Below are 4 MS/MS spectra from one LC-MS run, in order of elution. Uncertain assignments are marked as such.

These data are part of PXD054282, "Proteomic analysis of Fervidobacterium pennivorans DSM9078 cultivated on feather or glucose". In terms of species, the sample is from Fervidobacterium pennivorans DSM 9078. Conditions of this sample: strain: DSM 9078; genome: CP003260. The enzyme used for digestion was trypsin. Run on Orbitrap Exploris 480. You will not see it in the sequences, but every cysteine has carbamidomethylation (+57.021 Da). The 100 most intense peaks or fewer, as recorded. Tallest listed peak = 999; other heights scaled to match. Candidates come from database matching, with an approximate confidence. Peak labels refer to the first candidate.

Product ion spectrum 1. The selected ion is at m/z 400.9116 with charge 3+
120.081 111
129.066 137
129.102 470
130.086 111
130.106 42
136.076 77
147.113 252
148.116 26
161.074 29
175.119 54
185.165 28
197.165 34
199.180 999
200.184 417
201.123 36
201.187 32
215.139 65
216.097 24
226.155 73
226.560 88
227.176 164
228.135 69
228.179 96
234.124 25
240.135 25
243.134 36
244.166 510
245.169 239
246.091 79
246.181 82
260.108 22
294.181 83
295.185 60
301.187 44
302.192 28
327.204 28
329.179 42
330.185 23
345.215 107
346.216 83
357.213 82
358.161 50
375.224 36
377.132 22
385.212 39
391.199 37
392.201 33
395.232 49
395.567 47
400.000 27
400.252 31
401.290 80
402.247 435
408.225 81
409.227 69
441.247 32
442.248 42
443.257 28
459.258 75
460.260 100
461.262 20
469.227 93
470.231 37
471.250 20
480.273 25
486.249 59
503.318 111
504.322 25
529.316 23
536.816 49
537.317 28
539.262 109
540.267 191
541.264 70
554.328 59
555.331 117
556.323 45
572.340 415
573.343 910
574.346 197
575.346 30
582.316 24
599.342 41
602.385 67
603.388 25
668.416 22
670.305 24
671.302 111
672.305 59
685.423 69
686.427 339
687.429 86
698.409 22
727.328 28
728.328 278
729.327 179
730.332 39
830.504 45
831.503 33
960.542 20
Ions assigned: 129.102 y1-H2O, 147.113 y1, 503.318 y4, 130.086 y1-NH3, 469.227 b4-NH3, 246.181 y2, 357.213 y3-H2O, 602.385 y5, 536.816 y9++, 395.232 p-NH3+++, 395.567 p-NH3+++ isotope, 830.504 y7, 130.106 y1-H2O isotope, 599.342 b5, 470.231 b4-NH3 isotope, 375.224 y3, 831.503 y7 isotope, 537.317 y9++ isotope, 148.116 y1 isotope, 480.273 y8++, 504.322 y4 isotope, 603.388 y5 isotope, 582.316 b5-NH3, 698.409 b6
Leading candidate: KLEDIVKEVK
ID confidence: 0.90
Modifications: none | Theoretical neutral mass: 1199.7125 Da | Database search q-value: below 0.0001 | Order taken from the database: D4-I5
Looks chimeric with: AGMMNFK (2+, m/z 399.69): 129.066 b2, 260.108 b3, 294.181 y2, 408.225 y3, 539.262 y4, 670.305 y5, 727.328 y6

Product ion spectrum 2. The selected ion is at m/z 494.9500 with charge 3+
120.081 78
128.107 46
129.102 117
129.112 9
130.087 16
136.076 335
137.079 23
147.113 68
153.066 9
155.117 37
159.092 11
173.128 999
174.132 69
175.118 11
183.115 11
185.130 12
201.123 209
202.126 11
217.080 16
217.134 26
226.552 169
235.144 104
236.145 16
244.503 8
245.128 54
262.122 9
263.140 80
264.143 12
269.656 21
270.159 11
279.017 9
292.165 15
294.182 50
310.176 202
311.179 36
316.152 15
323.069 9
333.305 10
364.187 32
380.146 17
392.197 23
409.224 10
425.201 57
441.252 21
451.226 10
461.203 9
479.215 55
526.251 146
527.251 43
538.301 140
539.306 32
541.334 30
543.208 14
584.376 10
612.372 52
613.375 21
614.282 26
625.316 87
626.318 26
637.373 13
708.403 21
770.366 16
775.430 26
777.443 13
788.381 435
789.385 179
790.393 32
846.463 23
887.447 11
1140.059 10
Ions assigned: 136.076 Y immonium, 538.301 y4, 129.102 y1-H2O, 120.081 F immonium, 147.113 y1, 612.372 b6, 294.182 y2, 539.306 y4 isotope, 541.334 b5, 775.430 b7, 392.197 int. PFF, 137.079 Y immonium isotope, 846.463 b8, 708.403 y6, 269.656 y4++, 441.252 y3, 613.375 b6 isotope, 130.087 y1-NH3, 637.373 y5, 270.159 y4++ isotope, 584.376 a6
Leading candidate: KLAEVAYAVPFFK
ID confidence: 0.99
Modifications: none | Theoretical neutral mass: 1481.8282 Da | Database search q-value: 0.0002 | Order taken from the database: K1-V5

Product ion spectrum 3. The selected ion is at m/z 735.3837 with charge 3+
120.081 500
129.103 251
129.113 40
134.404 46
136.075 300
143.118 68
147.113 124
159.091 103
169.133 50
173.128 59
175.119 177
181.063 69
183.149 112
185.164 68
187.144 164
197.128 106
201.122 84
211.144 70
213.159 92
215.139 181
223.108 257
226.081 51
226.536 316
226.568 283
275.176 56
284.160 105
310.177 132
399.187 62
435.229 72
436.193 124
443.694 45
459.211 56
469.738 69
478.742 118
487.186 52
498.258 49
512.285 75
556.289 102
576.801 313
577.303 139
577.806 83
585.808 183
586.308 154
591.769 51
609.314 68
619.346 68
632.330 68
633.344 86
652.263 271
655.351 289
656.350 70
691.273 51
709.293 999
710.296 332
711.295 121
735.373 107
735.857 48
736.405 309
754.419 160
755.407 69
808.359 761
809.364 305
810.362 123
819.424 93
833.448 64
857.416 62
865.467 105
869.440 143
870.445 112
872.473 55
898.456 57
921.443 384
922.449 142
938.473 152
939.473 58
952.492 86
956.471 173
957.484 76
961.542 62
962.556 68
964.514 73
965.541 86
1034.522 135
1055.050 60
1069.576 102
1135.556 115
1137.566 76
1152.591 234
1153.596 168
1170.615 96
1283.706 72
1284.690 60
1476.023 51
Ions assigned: 709.293 y6, 808.359 y7, 921.443 y8, 710.296 y6 isotope, 576.801 b12-H2O++, 809.364 y7 isotope, 655.351 b7, 652.263 y5, 1152.591 b12-H2O, 585.808 b12++, 215.139 int. LT, 175.119 y1, 956.471 b10, 1153.596 b12-H2O isotope, 187.144 int. LT-CO, 754.419 b8, 586.308 b12++ isotope, 938.473 b10-H2O, 869.440 b9, 922.449 y8 isotope, 577.303 b12-H2O++ isotope, 1034.522 y9, 436.193 y3, 810.362 y7 2nd isotope, 711.295 y6 2nd isotope, 478.742 b10++, 1135.556 y10, 870.445 b9 isotope, 197.128 int. LT-H2O, 1069.576 b11, 556.289 b6, 1170.615 b12, 213.159 int. LV, 633.344 b13-H2O++, 201.122 int. SL, 577.806 b12-H2O++ 2nd isotope, 1283.706 b13, 435.229 b9++, 656.350 b7 isotope, 469.738 b10-H2O++, 185.164 int. LV-CO, 173.128 int. SL-CO, 939.473 b10-H2O isotope, 691.273 y6-H2O, 129.113 R immonium
Leading candidate: GGRDVAVVDSLTLLVGSETCR
ID confidence: 0.99
Modifications: only the fixed ones | Theoretical neutral mass: 2203.1267 Da | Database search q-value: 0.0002 | Order taken from the database: G1-A6, S17-E18, T19-C20

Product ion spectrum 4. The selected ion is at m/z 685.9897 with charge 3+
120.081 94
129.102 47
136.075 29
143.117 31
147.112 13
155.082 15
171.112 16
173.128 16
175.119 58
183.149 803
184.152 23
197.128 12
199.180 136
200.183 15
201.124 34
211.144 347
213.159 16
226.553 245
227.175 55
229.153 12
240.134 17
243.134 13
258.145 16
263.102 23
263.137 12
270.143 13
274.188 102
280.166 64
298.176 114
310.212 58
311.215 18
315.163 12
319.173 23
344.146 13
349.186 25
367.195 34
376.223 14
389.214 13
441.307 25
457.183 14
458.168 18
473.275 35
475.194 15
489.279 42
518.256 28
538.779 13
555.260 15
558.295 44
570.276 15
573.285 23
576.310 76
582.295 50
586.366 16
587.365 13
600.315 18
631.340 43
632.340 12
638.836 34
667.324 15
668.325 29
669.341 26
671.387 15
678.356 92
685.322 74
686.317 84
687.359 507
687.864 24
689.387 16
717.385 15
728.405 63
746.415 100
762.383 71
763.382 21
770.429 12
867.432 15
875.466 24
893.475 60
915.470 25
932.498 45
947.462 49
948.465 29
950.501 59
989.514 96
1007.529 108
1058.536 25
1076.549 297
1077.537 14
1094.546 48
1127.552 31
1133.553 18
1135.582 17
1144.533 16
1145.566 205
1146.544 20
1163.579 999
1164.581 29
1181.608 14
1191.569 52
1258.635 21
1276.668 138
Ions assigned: 199.180 a2, 274.188 y2, 120.081 F immonium, 762.383 y6, 175.119 y1, 227.175 b2, 947.462 y8, 631.340 y5, 948.465 y8 isotope, 518.256 y4, 763.382 y6 isotope, 689.387 a6, 200.183 a2 isotope, 717.385 b6, 389.214 y3, 632.340 y5 isotope
Leading candidate: LIFDVEMNM[Oxidation]GQMLEDVR
ID confidence: 0.60
Other candidates: LIFDVEM[Oxidation]NMGQMLEDVR, probability 0.30